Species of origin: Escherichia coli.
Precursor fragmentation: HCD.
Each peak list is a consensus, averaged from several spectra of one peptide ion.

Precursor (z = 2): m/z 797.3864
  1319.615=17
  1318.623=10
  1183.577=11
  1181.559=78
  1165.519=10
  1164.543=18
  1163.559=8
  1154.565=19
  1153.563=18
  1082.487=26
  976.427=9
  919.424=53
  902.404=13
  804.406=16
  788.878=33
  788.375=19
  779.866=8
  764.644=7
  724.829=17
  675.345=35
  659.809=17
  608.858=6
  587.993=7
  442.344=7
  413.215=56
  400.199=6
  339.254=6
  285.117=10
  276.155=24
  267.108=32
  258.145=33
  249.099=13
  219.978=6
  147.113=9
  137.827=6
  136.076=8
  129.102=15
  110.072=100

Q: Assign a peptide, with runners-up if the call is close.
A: QAVYRADDYVHEK, 0.99

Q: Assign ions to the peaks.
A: imm. H = 110.072; y1-H2O = 129.102; imm. Y = 136.076; y1 = 147.113; HE-H2O internal = 249.099; y2-H2O = 258.145; HE internal = 267.108; y2 = 276.155; YVH internal = 400.199; y3 = 413.215; b11++ = 659.809; y5 = 675.345; prec-H2O++ = 788.375; prec-NH3++ = 788.878; b7 = 804.406; b8-NH3 = 902.404; b8 = 919.424; y8 = 976.427; b9 = 1082.487; a10 = 1153.563; a10 isotope = 1154.565; b10-H2O = 1163.559; b10-NH3 = 1164.543; b10 = 1181.559; b11 = 1318.623

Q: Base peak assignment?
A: Assignment for m/z 110.072: imm. H, i.e. the immonium ion of histidine.